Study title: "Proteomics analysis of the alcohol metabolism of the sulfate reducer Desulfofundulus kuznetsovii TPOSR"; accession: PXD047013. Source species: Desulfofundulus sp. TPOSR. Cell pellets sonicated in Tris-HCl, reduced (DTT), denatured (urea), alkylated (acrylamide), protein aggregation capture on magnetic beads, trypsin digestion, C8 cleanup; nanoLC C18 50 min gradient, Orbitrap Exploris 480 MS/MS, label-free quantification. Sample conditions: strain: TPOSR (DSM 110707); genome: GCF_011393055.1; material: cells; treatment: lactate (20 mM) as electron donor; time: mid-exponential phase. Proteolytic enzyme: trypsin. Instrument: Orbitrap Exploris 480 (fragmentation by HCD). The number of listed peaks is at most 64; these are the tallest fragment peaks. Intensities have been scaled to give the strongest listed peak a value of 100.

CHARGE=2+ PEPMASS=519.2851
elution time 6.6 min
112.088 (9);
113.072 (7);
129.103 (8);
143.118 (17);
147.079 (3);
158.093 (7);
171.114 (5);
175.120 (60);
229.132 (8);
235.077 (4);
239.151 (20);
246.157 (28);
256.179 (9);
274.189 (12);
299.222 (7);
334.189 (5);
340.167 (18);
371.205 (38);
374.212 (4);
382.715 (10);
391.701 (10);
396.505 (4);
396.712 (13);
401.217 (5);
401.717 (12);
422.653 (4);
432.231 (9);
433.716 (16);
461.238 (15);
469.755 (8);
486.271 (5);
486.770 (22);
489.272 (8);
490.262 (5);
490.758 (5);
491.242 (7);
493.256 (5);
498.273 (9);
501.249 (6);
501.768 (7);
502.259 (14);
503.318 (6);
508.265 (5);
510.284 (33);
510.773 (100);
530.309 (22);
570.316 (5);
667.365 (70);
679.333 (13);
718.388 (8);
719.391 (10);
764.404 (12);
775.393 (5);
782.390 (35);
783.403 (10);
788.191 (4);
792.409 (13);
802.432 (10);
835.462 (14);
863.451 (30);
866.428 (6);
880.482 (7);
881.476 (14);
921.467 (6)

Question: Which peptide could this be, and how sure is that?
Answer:
1. VRDHGNLAR: 99%

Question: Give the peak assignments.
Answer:
112.088  imm R-NH3
158.093  y1-NH3
175.120  y1
229.132  y2-NH3
239.151  b2-NH3
246.157  y2
256.179  b2
334.189  y6++
340.167  b6++
371.205  b3
391.701  y7++
396.712  b7++
432.231  b8++
461.238  y8-NH3++
469.755  y8++
491.242  b4-NH3
508.265  b4
510.284  parent-H2O++
510.773  parent-NH3++
530.309  y5
667.365  y6
679.333  b6
775.393  b7-NH3
782.390  y7
792.409  b7
835.462  a8
863.451  b8
921.467  y8-NH3

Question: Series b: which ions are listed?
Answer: b2, b3, b4, b6, b7 and b8.